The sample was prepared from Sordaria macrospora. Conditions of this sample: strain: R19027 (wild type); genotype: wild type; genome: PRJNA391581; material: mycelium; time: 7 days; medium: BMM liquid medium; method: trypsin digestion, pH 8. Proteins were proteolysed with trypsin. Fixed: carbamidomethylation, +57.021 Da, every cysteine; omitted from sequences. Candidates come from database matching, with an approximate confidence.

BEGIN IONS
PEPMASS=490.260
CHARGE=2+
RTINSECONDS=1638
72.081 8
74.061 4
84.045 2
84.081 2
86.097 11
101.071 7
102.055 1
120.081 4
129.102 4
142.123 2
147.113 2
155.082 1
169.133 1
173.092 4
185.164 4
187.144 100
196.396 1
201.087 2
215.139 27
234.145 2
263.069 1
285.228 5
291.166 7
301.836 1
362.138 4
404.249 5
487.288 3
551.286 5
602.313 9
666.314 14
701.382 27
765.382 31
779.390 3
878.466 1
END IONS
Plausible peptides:
1) TLVDM[+15.9949]IGSK (confident)
PTMs: oxidation on M5
Elemental formula: C41H74N10O15S
Share of listed intensity explained: 87%
Bonds covered: 8 of 8
Species: Sordaria macrospora
Order not fixed by the main ion series: none
Ions assigned: 72.08 immonium V, 74.06 a1, 84.08 immonium K-NH3, 86.10 immonium L/I, 129.10 y1-H2O, 147.11 y1, 187.14 a2, 215.14 b2, 234.15 y2, 263.07 internal-DM[+15.9949], 291.17 y3, 362.14 internal-VDM[+15.9949], 404.25 y4, 487.29 y5-CH4SO, 551.29 y5, 602.31 y6-CH4SO, 666.31 y6, 701.38 y7-CH4SO, 765.38 y7, 878.47 y8